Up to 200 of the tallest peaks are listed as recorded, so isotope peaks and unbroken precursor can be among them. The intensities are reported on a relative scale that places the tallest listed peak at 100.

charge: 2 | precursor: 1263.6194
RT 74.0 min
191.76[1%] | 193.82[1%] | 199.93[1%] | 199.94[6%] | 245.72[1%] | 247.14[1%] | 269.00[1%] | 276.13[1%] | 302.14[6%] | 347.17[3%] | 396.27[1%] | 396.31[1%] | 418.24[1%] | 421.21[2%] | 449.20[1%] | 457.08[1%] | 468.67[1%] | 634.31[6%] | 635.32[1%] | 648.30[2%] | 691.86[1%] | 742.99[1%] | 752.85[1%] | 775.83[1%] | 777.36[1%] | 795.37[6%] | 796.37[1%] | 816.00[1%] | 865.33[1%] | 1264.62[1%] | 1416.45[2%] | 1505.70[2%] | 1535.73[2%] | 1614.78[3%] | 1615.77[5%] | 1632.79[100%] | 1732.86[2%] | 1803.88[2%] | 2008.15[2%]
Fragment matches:
ion	m/z
y3 +RDK	418.24
y5 +TD	634.31
y14	1535.73
y15 +P	1632.79
b3 +SDV	302.14
b4 +F	449.20
b7 +FQA	795.37
y15-H2O	1614.78
y15-NH3	1615.77
b7-H2O	777.36
a4	421.21
internal-VF	247.14
internal-FQ	276.13
internal-FQA	347.17
y5 isotope	635.32
b7 isotope	796.37
Sequence: SDVFFQAVPPSIMSALSDTDRDK
ID confidence: 90%
Modified residues: none
Chemical formula: C110H172N28O38S
Mass error: +5.3 ppm
Intensity explained: 80%
Bonds covered: 7 of 22
Order not fixed by the main ion series: S1-V3, F5-A7, P10-D18, T19-D20, R21-K23

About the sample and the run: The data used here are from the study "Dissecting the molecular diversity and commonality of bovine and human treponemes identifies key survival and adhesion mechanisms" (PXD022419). The sample: organism: Treponema phagedenis; material: cell pellet. For digestion, trypsin was used. What were the spectra measured on? Q Exactive.